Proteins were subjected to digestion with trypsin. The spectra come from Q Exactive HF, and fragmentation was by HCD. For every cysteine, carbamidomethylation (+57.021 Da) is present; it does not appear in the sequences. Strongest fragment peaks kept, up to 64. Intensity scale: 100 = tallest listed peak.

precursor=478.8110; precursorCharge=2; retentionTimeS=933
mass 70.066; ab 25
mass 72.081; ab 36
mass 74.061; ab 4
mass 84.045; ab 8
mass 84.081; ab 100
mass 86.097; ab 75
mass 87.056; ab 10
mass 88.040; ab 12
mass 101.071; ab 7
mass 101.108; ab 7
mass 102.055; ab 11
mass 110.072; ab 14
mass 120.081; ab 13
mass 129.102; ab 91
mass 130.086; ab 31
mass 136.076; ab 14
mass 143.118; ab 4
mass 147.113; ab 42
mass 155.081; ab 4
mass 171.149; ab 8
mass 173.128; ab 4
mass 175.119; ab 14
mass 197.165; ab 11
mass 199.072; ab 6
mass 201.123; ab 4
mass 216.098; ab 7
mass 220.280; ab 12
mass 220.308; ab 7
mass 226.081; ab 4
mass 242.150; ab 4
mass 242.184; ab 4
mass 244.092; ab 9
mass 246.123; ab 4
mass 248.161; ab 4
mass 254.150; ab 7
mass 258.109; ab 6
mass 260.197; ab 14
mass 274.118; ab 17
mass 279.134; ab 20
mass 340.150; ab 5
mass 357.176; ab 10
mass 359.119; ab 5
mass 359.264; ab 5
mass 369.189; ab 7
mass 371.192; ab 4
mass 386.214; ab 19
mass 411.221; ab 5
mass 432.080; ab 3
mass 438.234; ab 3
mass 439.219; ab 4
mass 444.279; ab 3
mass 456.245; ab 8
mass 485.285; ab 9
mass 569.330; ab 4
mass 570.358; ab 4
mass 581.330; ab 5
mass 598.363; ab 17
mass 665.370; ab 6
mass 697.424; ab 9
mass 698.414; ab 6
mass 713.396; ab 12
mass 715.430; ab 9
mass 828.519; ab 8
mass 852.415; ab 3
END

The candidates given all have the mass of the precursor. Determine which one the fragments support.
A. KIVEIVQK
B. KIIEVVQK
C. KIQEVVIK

C
Series b and y, matched ions: 4 for A, 4 for B and 8 for C.

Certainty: near certain, 99%
Peak annotations:
* 72.081 = imm(V)
* 84.045 = imm(E-H2O)
* 84.081 = imm(K-NH3)
* 86.097 = imm(L/I)
* 101.071 = imm(Q)
* 101.108 = a1
* 102.055 = imm(E)
* 129.102 = y1-H2O
* 130.086 = y1-NH3
* 147.113 = y1
* 242.184 = b2
* 260.197 = y2
* 357.176 = internal QEV
* 359.264 = y3
* 371.192 = internal IQE
* 456.245 = internal QEVV
* 570.358 = a5
* 581.330 = b5-NH3
* 598.363 = b5
* 697.424 = b6
* 698.414 = y6-NH3
* 715.430 = y6
* 828.519 = y7